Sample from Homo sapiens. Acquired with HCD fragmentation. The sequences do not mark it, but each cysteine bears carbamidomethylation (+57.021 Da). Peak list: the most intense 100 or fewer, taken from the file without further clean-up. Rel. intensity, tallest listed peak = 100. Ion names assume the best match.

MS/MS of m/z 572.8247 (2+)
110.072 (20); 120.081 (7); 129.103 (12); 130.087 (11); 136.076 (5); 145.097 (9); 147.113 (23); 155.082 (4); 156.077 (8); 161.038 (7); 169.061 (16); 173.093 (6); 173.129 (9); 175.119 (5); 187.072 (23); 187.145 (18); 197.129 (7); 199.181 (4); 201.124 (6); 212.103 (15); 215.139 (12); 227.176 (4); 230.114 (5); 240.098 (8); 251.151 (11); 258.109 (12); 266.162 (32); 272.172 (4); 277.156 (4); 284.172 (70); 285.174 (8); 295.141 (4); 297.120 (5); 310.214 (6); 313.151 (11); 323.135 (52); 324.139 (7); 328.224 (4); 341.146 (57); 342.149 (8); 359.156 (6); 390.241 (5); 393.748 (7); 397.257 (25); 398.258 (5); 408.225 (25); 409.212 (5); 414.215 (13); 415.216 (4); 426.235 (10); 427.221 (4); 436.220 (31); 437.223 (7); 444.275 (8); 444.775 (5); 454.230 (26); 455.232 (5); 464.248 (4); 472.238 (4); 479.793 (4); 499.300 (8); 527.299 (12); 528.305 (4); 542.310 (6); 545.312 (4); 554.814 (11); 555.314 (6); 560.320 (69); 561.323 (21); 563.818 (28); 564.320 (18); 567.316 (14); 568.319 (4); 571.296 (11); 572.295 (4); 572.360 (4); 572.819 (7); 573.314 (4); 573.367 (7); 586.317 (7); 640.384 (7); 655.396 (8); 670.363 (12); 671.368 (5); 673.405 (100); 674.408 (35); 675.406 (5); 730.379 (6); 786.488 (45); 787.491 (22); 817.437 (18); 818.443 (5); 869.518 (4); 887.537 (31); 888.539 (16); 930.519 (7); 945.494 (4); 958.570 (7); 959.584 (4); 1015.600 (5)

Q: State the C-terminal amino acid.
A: Lysine, symbol K.

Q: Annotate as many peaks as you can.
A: 110.072 = Imm-H, 129.103 = y1-H2O+, 130.087 = y1-NH3+, 136.076 = Imm-Y, 145.097 = int(AT-CO), 147.113 = y1+, 155.082 = int(AT-H2O), 169.061 = b2-H2O+, 173.093 = int(AT), 187.072 = b2+, 187.145 = int(TL-CO), 197.129 = int(TL-H2O), 199.181 = int(LL-CO), 215.139 = int(TL), 227.176 = int(LL), 230.114 = a3+, 240.098 = b3-H2O+, 251.151 = int(IH), 258.109 = b3+, 266.162 = y2-H2O+, 277.156 = int(LY), 284.172 = y2+, 285.174 = y2+ iso1, 310.214 = int(TLL-H2O), 328.224 = int(TLL), 341.146 = b4-H2O+, 342.149 = b4-H2O+ iso1, 359.156 = b4+, 390.241 = int(LLY), 393.748 = y6++, 397.257 = y3+, 398.258 = y3+ iso1, 414.215 = int(YIH), 415.216 = int(YIH) iso1, 444.275 = y7++, 444.775 = y7++ iso1, 454.230 = b5-H2O+, 455.232 = b5-H2O+ iso1, 472.238 = b5+, 479.793 = y8++, 499.300 = y9-H2O++, 527.299 = int(LYIH), 528.305 = int(LYIH) iso1, 542.310 = y4-H2O+, 560.320 = y4+, 561.323 = y4+ iso1, 563.818 = prec-H2O++, 564.320 = prec-H2O++ iso1, 567.316 = b6-H2O+, 568.319 = b6-H2O+ iso1, 572.819 = prec++, 673.405 = y5+, 674.408 = y5+ iso1, 675.406 = y5+ iso2, 730.379 = b7-H2O+, 786.488 = y6+, 787.491 = y6+ iso1, 869.518 = y7-H2O+, 887.537 = y7+, 888.539 = y7+ iso1, 958.570 = y8+, 1015.600 = y9+

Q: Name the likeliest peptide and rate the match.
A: EGATLLYIHK, secure

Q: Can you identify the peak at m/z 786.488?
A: The signal at m/z 786.488 is annotated y6+: the last 6 residues (LLYIHK), charge 1+.

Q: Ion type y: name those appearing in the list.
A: y1, y2, y3, y4, y5, y6, y7, y8 and y9.

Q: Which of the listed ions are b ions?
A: b2, b3, b4 and b5.